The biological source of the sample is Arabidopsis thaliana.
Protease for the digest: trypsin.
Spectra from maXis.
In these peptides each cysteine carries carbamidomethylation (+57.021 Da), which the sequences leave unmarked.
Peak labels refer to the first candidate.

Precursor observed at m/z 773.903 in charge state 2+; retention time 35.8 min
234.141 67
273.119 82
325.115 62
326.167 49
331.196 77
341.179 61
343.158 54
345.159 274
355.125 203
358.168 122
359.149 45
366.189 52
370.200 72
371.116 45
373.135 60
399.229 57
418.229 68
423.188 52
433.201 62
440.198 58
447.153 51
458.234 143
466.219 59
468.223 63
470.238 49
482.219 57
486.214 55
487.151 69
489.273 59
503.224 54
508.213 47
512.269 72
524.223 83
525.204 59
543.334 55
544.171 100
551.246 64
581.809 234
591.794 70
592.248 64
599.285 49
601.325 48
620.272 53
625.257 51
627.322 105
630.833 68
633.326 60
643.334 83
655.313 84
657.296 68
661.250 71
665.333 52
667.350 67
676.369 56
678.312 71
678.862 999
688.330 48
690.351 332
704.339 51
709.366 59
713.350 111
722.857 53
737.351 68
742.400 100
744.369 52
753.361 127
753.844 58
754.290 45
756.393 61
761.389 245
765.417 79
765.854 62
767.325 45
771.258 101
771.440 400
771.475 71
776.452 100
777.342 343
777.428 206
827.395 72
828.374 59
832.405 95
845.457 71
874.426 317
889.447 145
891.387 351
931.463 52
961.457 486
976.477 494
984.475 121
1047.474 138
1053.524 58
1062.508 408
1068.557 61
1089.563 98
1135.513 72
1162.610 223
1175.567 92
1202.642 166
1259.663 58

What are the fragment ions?
- y4, 489.273
- y6 +GS, 633.326
- y7 +G, 690.351
- y8 +A, 761.389
- y9 +Q, 889.447
- y10 +S, 976.477
- y11 +L, 1089.563
- y12 +L, 1202.642
- b3 +LAC, 345.159
- b4 +L, 458.234
- y8-NH3, 744.369

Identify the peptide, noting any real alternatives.
LACLLSQAGGSTVNR [99%]
Looks chimeric with: EDQLTSPVSDSVDR (2+), giving b3 373.135, b4 486.214, y8 874.426, y9 961.457, y10 1062.508